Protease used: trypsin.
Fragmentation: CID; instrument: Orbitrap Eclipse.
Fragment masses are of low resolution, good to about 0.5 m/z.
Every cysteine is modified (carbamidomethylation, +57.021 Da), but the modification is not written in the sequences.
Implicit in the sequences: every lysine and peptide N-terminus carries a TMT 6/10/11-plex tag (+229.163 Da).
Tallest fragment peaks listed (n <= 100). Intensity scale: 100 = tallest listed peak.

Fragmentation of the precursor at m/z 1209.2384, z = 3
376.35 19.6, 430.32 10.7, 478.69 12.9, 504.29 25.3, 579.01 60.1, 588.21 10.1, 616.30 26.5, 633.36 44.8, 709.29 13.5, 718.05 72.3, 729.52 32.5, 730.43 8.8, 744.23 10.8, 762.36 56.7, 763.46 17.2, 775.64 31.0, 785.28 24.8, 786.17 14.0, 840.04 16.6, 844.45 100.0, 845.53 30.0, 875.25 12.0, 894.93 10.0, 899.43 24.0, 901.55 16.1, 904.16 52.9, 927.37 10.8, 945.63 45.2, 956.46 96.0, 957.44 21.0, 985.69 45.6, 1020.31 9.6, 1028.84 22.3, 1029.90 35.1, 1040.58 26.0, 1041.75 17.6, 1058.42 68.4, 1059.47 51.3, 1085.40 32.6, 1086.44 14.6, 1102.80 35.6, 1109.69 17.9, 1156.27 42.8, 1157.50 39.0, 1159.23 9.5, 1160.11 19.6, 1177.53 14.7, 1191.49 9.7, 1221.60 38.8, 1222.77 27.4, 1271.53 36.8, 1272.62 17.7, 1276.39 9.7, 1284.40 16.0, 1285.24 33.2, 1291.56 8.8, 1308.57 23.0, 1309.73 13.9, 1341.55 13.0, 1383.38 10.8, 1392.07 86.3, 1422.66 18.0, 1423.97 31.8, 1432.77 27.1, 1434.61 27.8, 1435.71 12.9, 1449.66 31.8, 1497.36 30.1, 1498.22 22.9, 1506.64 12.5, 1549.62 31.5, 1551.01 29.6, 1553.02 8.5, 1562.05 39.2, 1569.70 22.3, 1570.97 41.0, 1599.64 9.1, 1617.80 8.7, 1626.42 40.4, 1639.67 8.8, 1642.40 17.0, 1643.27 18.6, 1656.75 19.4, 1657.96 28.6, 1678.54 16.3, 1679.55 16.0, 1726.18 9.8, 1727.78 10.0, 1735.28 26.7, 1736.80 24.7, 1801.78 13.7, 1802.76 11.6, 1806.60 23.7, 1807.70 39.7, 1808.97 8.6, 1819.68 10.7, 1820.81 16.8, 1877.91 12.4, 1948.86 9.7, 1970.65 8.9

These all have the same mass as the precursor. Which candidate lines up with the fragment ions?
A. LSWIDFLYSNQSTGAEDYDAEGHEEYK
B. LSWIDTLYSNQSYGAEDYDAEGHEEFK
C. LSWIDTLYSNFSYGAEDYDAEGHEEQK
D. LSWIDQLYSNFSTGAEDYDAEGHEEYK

Choice C (LSWIDTLYSNFSYGAEDYDAEGHEEQK). b and y ions matched to peaks: 8 for A, 19 for B, 43 for C and 11 for D.

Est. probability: 0.99
Ions assigned: 376.35 y1; 504.29 y2; 633.36 y3; 762.36 y4; 899.43 y5; 956.46 y6; 478.69 y6++; 1085.40 y7; 579.01 y8++; 1271.53 y9; 1434.61 y10; 718.05 y10++; 1549.62 y11; 1678.54 y12; 840.04 y12++; 875.25 y13++; 1806.60 y14; 904.16 y14++; 985.69 y15++; 1028.84 y16++; 1102.80 y17++; 1284.40 y20++; 1341.55 y21++; 1392.07 y22++; 1642.40 y26++; 430.32 b2; 616.30 b3; 844.45 b5; 1058.42 b7; 1221.60 b8; 1308.57 b9; 1422.66 b10; 1569.70 b11; 1656.75 b12; 1432.77 b23++; 1497.36 b24++; 1562.05 b25++; 1040.58 b7-H2O; 901.55 b13-H2O++; 1029.90 b16-H2O++; 763.46 y4 13C; 845.53 b5 13C; 957.44 y6 13C; 1041.75 b7-H2O 13C; 1059.47 b7 13C; 1086.44 y7 13C; 1222.77 b8 13C; 1272.62 y9 13C; 1309.73 b9 13C; 1435.71 y10 13C; 1679.55 y12 13C